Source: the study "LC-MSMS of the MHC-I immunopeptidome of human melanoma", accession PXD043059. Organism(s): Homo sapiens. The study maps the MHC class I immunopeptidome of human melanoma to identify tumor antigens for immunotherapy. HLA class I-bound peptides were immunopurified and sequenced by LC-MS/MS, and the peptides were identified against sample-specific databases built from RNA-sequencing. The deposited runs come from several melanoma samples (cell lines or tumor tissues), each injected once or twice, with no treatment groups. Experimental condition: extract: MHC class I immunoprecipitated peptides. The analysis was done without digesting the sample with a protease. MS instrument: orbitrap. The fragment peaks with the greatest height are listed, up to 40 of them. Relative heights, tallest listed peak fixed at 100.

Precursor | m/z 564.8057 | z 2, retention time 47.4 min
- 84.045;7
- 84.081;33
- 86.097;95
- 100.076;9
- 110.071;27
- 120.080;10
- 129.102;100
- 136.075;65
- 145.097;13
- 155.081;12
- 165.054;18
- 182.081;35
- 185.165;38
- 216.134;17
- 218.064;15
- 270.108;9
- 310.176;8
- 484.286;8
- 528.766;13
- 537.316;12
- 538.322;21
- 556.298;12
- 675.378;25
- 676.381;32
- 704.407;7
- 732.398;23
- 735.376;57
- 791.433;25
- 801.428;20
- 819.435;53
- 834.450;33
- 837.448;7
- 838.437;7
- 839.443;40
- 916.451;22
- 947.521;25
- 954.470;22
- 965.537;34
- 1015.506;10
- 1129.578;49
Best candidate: IVDRFTSKY (0.99)
Calculated monoisotopic mass: 1127.5975 Da
Error: -0.6 ppm
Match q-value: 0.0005
From protein: E3 ubiquitin-protein ligase listerin (LTN1, O94822)
Protein positions: 1593-1601
Taxon: Homo sapiens
Measured neutral mass: 1127.597 Da
Order not shown by the fragments: I1-V2, F5-T6
Fragment annotation:
- 84.045;7 [unassigned]
- 84.081;33 [imm K-NH3]
- 86.097;95 [imm L/I]
- 100.076;9 [unassigned]
- 110.071;27 [unassigned]
- 120.080;10 [imm F]
- 129.102;100 [unassigned]
- 136.075;65 [imm Y]
- 145.097;13 [unassigned]
- 155.081;12 [unassigned]
- 165.054;18 [unassigned]
- 182.081;35 [y1]
- 185.165;38 [a2]
- 216.134;17 [unassigned]
- 218.064;15 [unassigned]
- 270.108;9 [unassigned]
- 310.176;8 [y2]
- 484.286;8 [b4]
- 528.766;13 [unassigned]
- 537.316;12 [unassigned]
- 538.322;21 [unassigned]
- 556.298;12 [precursor-NH3^2+]
- 675.378;25 [unassigned]
- 676.381;32 [unassigned]
- 704.407;7 [a6]
- 732.398;23 [b6]
- 735.376;57 [unassigned]
- 791.433;25 [a7]
- 801.428;20 [y6]
- 819.435;53 [b7]
- 834.450;33 [unassigned]
- 837.448;7 [unassigned]
- 838.437;7 [unassigned]
- 839.443;40 [unassigned]
- 916.451;22 [y7]
- 947.521;25 [b8]
- 954.470;22 [unassigned]
- 965.537;34 [unassigned]
- 1015.506;10 [unassigned]
- 1129.578;49 [unassigned]